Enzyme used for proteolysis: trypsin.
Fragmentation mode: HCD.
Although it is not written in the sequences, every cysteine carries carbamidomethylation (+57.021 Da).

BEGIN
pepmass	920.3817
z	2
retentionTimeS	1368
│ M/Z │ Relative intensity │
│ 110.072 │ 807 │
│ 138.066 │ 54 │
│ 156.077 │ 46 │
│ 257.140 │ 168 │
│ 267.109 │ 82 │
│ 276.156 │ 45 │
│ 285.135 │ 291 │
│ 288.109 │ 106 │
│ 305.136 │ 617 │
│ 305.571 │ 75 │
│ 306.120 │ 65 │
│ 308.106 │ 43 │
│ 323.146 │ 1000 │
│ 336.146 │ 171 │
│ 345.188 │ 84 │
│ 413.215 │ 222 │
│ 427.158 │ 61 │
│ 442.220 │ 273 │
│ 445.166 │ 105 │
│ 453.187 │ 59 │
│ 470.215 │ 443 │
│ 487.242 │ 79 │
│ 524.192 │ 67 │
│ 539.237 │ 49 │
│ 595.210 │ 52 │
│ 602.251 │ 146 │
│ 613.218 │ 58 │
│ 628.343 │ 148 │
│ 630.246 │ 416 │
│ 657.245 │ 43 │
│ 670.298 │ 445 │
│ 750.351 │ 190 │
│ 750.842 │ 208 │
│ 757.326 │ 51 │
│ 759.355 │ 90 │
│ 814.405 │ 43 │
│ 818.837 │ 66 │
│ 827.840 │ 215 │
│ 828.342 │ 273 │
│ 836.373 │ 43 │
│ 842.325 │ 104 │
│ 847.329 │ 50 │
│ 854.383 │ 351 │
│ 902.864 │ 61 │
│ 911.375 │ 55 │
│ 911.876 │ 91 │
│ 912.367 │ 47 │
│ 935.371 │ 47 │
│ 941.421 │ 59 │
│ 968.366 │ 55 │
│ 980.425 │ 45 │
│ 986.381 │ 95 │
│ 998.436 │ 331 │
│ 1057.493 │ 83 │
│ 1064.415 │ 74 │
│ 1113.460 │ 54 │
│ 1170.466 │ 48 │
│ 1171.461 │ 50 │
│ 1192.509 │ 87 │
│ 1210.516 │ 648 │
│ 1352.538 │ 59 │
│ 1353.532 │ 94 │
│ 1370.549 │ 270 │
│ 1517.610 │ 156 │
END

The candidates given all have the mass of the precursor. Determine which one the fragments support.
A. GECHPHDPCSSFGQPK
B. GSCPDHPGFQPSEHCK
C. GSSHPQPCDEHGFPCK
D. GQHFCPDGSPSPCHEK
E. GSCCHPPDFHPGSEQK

Answer D: GQHFCPDGSPSPCHEK. b and y ions matched in the spectrum: 2 for A, 2 for B, 1 for C, 19 for D and 1 for E.

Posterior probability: 99%
Marked peaks: b3 323.15, immonium H 110.07, y11 1210.52, b3-H2O 305.14, y5 670.30, b4 470.22, b5 630.25, y7 854.38, y9 998.44, int HF 285.14, y14^2 13C 828.34, a4 442.22, y12 1370.55, y3 413.22, y14^2 827.84, int HF-CO 257.14, y13 1517.61, a5 602.25, int HFC 445.17, b7 842.33, b9 986.38, y12-NH3 1353.53, precursor-NH3^2 911.88, y11-H2O 1192.51, int HE 267.11, int PCHE 524.19, y14-H2O^2 818.84, b3-NH3 306.12, b4-NH3 453.19, y8 941.42, y12-H2O 1352.54, b5-NH3 613.22, precursor-H2O^2 911.38, b9-H2O 968.37, y10 1113.46, y6 757.33, b11 13C 1171.46, b15^2 847.33, b11 1170.47, precursor-NH3^2 13C 912.37, y2 276.16, y9-H2O 980.43, y7-H2O 836.37, int FC 308.11